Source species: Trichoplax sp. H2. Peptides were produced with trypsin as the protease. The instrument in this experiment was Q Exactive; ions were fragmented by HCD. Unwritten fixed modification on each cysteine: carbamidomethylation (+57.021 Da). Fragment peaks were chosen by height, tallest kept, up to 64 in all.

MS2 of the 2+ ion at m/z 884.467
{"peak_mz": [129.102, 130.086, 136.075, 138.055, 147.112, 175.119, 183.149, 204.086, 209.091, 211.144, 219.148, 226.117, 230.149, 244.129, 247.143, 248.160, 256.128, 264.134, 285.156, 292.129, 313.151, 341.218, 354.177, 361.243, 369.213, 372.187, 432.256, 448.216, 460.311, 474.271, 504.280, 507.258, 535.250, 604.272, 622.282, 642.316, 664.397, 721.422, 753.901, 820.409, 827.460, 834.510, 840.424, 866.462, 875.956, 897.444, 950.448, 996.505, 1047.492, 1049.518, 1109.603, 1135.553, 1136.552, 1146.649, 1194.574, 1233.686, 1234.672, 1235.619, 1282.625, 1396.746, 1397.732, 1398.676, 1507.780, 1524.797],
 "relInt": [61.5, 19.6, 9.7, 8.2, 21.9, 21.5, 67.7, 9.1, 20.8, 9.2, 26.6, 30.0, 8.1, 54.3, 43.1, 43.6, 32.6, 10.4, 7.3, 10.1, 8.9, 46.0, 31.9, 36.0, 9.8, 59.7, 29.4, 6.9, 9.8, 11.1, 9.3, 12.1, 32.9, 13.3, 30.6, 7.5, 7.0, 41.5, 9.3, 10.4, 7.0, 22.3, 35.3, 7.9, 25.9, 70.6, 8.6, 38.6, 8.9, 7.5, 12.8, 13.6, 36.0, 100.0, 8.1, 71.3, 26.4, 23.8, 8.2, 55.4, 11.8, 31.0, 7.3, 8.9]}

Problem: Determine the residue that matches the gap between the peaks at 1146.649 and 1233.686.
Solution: For a gap of 87.037, the match is serine (S), with residue mass 87.032.

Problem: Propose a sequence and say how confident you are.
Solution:
1. DKQYSPSQIGGFVLTK 99%

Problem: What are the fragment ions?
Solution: y11 (1146.649); y12 (1233.686); y1-H2O (129.102); b3 (372.187); y13 (1396.746); b2 (244.129); y2 (248.160); internal FV (247.143); y7 (721.422); y3 (361.243); b4 (535.250); b3-H2O (354.177); b5 (622.282); b2-H2O (226.117); internal FV-CO (219.148); precursor-NH3^2+ (875.956); y8 (834.510); y1 (147.112); y1-NH3 (130.086); b5-H2O (604.272); a4 (507.258); internal QY-CO (264.134); internal QY (292.129); y4 (460.311); immonium Y (136.075); y14-H2O^2+ (753.901); y14 (1524.797); internal PSQ (313.151); y2-H2O (230.149); y14-NH3 (1507.780); y6 (664.397)

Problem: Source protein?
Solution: Uncharacterized protein (TRIADDRAFT_64372, B3SBY2, Trichoplax adhaerens), residues 116 to 131; number of other genes with the same peptide: 1.